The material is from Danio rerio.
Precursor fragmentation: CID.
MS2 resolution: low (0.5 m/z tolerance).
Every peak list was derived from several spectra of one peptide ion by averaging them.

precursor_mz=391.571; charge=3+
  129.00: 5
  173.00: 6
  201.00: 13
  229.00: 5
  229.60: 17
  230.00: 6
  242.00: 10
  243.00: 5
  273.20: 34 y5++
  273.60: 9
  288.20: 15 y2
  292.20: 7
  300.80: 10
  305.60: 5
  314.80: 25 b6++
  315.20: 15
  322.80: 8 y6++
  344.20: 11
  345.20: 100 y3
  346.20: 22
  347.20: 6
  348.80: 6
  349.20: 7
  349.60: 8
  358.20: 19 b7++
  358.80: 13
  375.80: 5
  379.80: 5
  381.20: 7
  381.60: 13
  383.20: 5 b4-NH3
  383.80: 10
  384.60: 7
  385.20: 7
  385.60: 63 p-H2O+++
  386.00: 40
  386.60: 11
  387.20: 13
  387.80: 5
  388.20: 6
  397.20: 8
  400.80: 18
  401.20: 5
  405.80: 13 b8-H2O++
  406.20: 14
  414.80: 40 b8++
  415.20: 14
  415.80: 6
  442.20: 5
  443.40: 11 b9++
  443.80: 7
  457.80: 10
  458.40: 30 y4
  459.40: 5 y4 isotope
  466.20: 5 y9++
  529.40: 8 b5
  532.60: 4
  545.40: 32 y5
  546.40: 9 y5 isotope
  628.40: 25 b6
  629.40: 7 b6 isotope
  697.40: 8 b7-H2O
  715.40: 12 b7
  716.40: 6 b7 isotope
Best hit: LKASEVSIGIR
Probability correct: 99%
Close rivals: n/a
PTMs: none | Share of listed intensity explained: 54% | Backbone bonds with an ion: 6 of 10 | Residues the ladder does not order: L1-K2, A3-E5, I10-R11